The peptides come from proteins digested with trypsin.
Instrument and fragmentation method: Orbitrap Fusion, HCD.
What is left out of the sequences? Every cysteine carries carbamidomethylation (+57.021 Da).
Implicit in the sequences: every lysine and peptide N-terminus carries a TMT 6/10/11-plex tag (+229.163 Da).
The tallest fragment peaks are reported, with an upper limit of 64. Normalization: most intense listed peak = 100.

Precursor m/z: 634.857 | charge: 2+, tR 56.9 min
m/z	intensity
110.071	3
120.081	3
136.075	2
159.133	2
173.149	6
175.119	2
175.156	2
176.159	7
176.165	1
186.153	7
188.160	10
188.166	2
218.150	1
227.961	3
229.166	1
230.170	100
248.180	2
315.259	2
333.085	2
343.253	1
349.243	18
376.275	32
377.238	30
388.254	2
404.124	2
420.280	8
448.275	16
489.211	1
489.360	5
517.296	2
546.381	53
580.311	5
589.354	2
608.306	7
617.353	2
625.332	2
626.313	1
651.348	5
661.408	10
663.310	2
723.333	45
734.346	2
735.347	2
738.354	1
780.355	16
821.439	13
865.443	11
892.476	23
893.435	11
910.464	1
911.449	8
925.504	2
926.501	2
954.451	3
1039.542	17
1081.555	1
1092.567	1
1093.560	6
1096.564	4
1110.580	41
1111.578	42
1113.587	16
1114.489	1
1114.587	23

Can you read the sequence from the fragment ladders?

With a charge of 2+, the precursor at m/z 634.857 amounts to 1267.699 Da as a neutral molecule.

y ions in order from the C-terminus, measured from water plus a proton (19.018):
y1 376.275: +357.257 = K(+229.16)
y2 489.360: +113.085 = L/I
y3 546.381: +57.021 = G
y4 661.408: +115.027 = D
y5 821.439: +160.031 = C(+57.02)
y6 892.476: +71.037 = A
MH+ minus the last y ion: 376.23 = F with the terminal +229.16

The b ions, taken from the N-terminus, build up from a proton (1.007):
b1 377.238: +376.231 = F with the terminal +229.16
b2 448.275: +71.037 = A
b3 608.306: +160.031 = C(+57.02)
b4 723.333: +115.027 = D
b5 780.355: +57.022 = G
b6 893.435: +113.080 = L/I
From the final b ion to the full peptide (MH+, water subtracted): 357.26 = K(+229.16)

We match the spectrum to FACDGLK, calculated mass 1267.700 Da. Caveat: nothing in these steps tells L from I.

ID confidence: 99%
Labelled peaks: 120.081 [F immonium]; 230.170 [cleaved tag]; 333.085 [internal-CDG]; 349.243 [a1]; 376.275 [y1]; 377.238 [b1]; 404.124 [internal-ACDG]; 420.280 [a2]; 448.275 [b2]; 489.360 [y2]; 546.381 [y3]; 580.311 [a3]; 608.306 [b3]; 661.408 [y4]; 723.333 [b4]; 780.355 [b5]; 821.439 [y5]; 865.443 [a6]; 892.476 [y6]; 893.435 [b6]